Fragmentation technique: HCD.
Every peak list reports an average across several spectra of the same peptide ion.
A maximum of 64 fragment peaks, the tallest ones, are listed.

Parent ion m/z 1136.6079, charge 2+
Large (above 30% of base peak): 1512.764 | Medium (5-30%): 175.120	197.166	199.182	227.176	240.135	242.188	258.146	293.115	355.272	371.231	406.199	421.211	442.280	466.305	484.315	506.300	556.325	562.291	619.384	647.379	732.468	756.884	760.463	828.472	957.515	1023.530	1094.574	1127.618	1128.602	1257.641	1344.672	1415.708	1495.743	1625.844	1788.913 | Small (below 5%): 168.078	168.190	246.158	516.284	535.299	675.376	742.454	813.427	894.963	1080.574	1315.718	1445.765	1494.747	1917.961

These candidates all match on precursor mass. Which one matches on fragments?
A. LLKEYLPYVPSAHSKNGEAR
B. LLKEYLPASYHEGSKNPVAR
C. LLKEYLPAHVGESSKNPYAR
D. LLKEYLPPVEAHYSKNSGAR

The answer is B. Looking at matched b and y ions, we get 16 for A, 24 for B, 17 for C and 16 for D.

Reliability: 99%
Fragment assignments:
mz,ion
175.120,y1 +R
246.158,y2 +A
442.280,y4 +PV
556.325,y5 +N
828.472,y8 +GSK
957.515,y9 +E
1094.574,y10 +H
1257.641,y11 +Y
1344.672,y12 +S
1415.708,y13 +A
1512.764,y14 +P
756.884,y14++
1625.844,y15 +L
813.427,y15++
1788.913,y16 +Y
894.963,y16++
1917.961,y17 +E
1023.530,y18++ +K
227.176,b2 +LL
355.272,b3 +K
484.315,b4 +E
647.379,b5 +Y
760.463,b6 +L
1315.718,b11
1494.747,y14-H2O
1495.743,y14-NH3
466.305,b4-H2O
742.454,b6-H2O
199.182,a2
619.384,a5
732.468,a6
1127.618,precursor-H2O++
240.135,internal KE-H2O
242.188,internal LK
258.146,internal KE
293.115,internal EY
371.231,internal LKE
406.199,internal EYL
421.211,internal KEY